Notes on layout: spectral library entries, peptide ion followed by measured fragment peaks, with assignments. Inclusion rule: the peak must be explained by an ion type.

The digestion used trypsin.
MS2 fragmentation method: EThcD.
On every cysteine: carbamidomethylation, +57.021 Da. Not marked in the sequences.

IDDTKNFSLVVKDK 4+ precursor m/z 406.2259
229.118 26 b2
462.220 35 c4
465.263 35 y12+++
469.734 69 c8++
473.285 26 z4
503.604 59 y13+++
503.939 79 y13+++ isotope
581.342 42 z10++
590.315 44 c5
625.344 33 c11++
631.865 35 z11++
685.438 32 z6
746.904 100 c13++
Conf.: 99%

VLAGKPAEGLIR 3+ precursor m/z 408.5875
171.112 15 internal GL
185.164 21 a2
213.159 41 b2
227.175 12 internal LI
358.245 22 c4
458.307 10 y4
498.291 20 z10++
506.300 100 y10++
562.842 18 y11++
571.331 18 z5
654.429 24 c7
840.493 15 c9
867.516 44 z8
1066.659 29 c11
Conf.: 99%